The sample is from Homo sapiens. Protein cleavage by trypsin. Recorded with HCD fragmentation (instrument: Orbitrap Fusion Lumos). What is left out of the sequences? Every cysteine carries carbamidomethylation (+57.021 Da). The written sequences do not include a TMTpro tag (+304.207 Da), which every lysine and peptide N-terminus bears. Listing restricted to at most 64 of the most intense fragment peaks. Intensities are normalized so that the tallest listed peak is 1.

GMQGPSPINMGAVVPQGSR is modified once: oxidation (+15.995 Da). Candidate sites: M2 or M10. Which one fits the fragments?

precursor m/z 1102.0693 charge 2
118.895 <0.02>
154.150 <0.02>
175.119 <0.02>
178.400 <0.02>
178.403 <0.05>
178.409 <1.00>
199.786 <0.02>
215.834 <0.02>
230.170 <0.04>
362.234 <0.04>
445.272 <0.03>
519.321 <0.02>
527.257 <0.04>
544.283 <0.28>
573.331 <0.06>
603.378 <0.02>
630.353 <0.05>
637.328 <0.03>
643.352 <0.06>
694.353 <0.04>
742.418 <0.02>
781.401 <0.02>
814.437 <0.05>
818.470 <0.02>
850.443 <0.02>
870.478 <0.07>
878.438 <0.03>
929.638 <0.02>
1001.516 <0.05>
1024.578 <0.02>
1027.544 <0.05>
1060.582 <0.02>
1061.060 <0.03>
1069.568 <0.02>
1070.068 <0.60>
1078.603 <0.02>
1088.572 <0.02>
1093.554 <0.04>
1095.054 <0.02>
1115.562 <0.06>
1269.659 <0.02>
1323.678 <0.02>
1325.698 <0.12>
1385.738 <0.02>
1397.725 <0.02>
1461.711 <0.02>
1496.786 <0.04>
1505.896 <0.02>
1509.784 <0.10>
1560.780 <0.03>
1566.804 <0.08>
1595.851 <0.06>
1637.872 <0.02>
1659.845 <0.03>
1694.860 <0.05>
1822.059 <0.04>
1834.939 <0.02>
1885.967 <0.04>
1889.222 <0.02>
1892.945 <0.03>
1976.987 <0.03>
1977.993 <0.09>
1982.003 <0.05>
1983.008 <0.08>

The ion evidence from y13 at 1325.698, y15 at 1509.784 and y16 at 1566.804 matches a modified M2 and not a modification on M10. Site = M2; peptide = GM(ox)QGPSPINMGAVVPQGSR.

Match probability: 99%
Peaks accounted for:
175.12: y1
544.28: y5
643.35: y6
742.42: y7
870.48: y9
1001.52: y10
1115.56: y11
1325.70: y13
1509.78: y15
1566.80: y16
1694.86: y17
362.23: b1
637.33: b3
694.35: b4
878.44: b6
1088.57: b8
1461.71: b12
1560.78: b13
1659.85: b14
527.26: y5-NH3
445.27: b2-CH4SO
573.33: b3-CH4SO
630.35: b4-CH4SO
814.44: b6-CH4SO
1024.58: b8-CH4SO
1269.66: b10-CH4SO
1496.79: b13-CH4SO
1595.85: b14-CH4SO
850.44: a6
1060.58: a8
1070.07: precursor-CH4SO++
1093.55: precursor-NH3++